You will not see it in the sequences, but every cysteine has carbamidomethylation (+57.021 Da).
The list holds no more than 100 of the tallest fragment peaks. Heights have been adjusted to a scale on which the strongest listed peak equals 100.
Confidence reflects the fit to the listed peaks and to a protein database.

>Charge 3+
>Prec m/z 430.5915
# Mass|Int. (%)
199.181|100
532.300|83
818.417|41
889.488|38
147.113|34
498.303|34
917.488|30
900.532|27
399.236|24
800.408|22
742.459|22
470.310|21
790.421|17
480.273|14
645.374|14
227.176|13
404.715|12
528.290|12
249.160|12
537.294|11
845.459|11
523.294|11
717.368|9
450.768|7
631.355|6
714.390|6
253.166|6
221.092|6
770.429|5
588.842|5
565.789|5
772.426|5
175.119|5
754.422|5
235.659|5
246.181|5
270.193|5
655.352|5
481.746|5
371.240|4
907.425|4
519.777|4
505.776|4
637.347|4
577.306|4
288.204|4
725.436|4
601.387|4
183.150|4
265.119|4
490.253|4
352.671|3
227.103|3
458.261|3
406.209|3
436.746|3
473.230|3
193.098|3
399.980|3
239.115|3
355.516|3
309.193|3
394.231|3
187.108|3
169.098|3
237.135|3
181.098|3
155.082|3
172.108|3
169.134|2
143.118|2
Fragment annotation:
  199.181 a2
  532.300 y10 2+
  147.113 y1
  900.532 y9
  742.459 y7
  227.176 b2
  523.294 y10-H2O 2+
  450.768 y9 2+
  588.842 y11 2+
  246.181 y2
  725.436 y7-NH3
Peptide: LIYGTPRAATVK (prob. 0.99)
Modified residues: none | Error: +1.8 ppm | Share of listed intensity explained: 39% | Bond coverage: 6 of 11 | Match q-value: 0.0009 | Measured neutral mass: 1288.753 Da | Residues the ladder does not order: G4-T5, P6-T10

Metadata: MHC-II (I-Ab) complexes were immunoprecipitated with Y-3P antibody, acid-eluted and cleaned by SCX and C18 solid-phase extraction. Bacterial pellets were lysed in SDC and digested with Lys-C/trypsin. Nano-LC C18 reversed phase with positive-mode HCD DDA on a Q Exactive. The peptides were not produced by a protease digestion step. MS/MS acquired on Q Exactive.